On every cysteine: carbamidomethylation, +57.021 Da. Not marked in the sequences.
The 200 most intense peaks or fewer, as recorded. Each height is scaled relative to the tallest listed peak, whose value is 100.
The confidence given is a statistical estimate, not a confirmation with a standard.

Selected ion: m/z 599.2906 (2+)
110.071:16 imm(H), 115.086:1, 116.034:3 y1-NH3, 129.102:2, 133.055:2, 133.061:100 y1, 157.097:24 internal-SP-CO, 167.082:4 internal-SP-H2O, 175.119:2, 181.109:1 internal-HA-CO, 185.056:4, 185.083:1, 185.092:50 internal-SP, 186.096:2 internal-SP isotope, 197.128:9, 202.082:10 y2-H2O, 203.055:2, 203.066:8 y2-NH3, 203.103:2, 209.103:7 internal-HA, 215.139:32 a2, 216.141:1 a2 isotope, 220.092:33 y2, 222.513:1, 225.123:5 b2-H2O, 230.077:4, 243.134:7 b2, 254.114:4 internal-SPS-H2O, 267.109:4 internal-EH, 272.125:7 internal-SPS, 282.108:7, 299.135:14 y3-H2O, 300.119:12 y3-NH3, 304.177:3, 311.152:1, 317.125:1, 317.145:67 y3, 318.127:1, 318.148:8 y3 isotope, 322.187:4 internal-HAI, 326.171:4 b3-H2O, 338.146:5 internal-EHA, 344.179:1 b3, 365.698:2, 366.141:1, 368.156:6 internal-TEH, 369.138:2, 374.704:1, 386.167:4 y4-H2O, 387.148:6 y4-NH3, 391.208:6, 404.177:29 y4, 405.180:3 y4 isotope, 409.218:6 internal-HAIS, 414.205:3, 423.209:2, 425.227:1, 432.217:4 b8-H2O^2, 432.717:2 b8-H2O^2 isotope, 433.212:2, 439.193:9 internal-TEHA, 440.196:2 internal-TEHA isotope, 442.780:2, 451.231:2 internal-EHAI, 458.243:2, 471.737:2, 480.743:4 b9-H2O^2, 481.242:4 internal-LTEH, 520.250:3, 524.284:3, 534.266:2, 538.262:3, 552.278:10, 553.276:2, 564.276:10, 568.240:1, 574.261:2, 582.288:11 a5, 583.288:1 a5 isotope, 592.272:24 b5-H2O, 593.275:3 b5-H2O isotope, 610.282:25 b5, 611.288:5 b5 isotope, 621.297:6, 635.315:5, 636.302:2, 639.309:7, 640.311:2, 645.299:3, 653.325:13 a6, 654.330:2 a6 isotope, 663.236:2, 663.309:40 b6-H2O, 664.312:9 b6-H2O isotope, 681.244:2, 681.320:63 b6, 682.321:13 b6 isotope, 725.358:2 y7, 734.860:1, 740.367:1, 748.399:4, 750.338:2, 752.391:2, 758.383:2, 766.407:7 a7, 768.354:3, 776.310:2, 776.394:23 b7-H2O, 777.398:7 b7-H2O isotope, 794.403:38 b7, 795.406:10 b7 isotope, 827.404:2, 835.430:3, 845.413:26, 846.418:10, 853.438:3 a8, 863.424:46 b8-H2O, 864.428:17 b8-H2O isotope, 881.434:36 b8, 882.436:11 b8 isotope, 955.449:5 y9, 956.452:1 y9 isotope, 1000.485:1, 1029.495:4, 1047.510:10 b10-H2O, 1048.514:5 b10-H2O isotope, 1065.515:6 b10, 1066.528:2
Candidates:
  ELTEHAISPSN (prob. 0.99)
Calculated mass: 1196.5673 Da | Precursor mass error: -0.6 ppm | Intensity explained: 83% | Organism: Brassica napus | Specificity: one end was not made by the enzyme | Stretches of unproven order: E1-L2

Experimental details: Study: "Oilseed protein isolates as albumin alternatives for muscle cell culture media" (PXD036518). Experimental condition: organism: Brassica napus; material: rapeseed protein isolate; extract: alkaline extraction, acid precipitation, soluble at pH 7.2, ultrafiltration 3 kDa. Proteolytic enzyme: trypsin. Measured on Orbitrap Exploris 480 (HCD).